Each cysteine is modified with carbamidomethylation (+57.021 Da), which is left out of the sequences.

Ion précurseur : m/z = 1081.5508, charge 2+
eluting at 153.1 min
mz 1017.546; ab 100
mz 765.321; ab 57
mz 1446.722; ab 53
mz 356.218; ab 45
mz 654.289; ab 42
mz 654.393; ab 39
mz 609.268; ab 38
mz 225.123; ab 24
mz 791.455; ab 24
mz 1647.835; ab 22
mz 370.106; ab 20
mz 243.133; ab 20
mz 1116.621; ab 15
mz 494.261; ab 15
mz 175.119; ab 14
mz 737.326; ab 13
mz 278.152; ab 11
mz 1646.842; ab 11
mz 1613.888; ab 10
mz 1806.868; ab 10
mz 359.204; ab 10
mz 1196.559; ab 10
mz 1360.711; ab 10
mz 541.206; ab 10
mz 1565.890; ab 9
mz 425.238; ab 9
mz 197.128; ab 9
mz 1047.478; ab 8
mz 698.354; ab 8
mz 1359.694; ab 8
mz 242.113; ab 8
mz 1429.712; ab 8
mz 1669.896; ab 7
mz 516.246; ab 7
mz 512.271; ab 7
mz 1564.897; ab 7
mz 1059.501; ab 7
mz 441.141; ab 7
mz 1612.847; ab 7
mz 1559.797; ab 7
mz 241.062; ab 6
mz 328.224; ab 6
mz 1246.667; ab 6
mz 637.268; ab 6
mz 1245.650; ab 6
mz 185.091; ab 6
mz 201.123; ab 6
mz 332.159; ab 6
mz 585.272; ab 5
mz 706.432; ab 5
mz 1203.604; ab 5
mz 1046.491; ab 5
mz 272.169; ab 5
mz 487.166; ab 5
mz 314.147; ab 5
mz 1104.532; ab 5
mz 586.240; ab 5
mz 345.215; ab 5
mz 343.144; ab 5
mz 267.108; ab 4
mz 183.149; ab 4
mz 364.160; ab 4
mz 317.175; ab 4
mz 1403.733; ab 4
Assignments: 175.119 (y1), 272.169 (y2), 359.204 (y3), 654.393 (y6), 791.455 (y7), 1017.546 (y9), 1116.621 (y10), 1245.650 (y11), 1359.694 (y12), 1446.722 (y13), 1559.797 (y14), 1646.842 (y15), 1806.868 (y16), 243.133 (b2), 356.218 (b3), 516.246 (b4), 1046.491 (b9), 1429.712 (y13-NH3), 225.123 (b2-H2O), 585.272 (b5-H2O), 698.354 (b6-H2O), 328.224 (a3), 185.091 (int(SP)), 197.128 (int(VP)), 201.123 (int(SL)), 267.108 (int(EH)), 364.160 (int(PEH))
Possible peptides:
1. (ac)-SLLCSLSNEVPEHPVVSPR - 99%
PTMs: acetylation on the N-terminus; Elemental formula: C93H152N26O31S; Calculated monoisotopic mass: 2161.0838 Da; Explained intensity: 53%; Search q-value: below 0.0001; Source protein: Pre-mRNA-processing factor 19 (A0A5K4F9L9); Precursor neutral mass: 2161.087 Da; Residues whose order the peaks leave open: S1-L2, P11-E12, P14-V16

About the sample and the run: Source organism: Schistosoma mansoni. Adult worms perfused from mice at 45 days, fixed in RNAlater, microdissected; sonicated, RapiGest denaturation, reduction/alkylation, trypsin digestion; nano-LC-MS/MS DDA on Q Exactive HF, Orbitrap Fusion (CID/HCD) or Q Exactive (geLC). Proteolysis: trypsin.